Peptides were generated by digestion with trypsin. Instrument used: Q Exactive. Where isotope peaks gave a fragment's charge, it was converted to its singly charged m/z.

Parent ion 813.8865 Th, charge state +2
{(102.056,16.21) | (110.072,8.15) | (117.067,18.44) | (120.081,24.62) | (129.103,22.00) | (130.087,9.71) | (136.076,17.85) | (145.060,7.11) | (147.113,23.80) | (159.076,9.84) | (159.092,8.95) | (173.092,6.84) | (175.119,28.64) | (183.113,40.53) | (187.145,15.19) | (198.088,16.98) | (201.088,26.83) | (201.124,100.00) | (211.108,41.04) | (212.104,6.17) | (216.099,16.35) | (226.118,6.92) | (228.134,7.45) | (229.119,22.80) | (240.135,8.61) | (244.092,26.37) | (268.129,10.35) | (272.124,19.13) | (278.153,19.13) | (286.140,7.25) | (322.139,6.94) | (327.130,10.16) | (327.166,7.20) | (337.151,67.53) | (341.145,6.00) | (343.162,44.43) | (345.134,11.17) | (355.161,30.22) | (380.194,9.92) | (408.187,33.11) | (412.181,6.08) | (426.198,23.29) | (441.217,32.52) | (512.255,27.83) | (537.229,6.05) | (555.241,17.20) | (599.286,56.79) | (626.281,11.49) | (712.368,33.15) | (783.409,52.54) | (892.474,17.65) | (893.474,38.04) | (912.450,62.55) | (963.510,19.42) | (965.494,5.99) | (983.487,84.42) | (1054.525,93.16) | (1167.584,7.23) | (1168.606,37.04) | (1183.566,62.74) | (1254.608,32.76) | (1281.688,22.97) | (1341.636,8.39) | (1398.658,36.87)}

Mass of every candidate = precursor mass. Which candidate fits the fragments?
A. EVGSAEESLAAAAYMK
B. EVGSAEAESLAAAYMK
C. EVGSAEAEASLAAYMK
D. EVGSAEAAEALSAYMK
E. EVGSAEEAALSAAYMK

Candidate D: EVGSAEAAEALSAYMK. How many b and y ions match? 11 for A, 12 for B, 13 for C, 16 for D and 12 for E.

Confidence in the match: 0.99
Matched peaks: a1 102.056 | int(GS-CO) 117.067 | y1-H2O 129.103 | y1-NH3 130.087 | Imm-Y 136.076 | int(GS) 145.060 | y1 147.113 | int(SA) 159.076 | int(AE-CO) 173.092 | int(GSA-H2O) 198.088 | int(AE) 201.088 | a2 201.124 | b2-H2O 211.108 | int(GSA) 216.099 | b2 229.119 | b3-H2O 268.129 | int(AEA) 272.124 | y2 278.153 | b3 286.140 | int(SAY) 322.139 | int(AEAA) 343.162 | b4-H2O 355.161 | b5-H2O 426.198 | y3 441.217 | y4 512.255 | b6-H2O 555.241 | y5 599.286 | b7-H2O 626.281 | y6 712.368 | y7 783.409 | y8 912.450 | y9 983.487 | y10 1054.525 | y11 1183.566 | y12 1254.608 | y13 1341.636 | y14 1398.658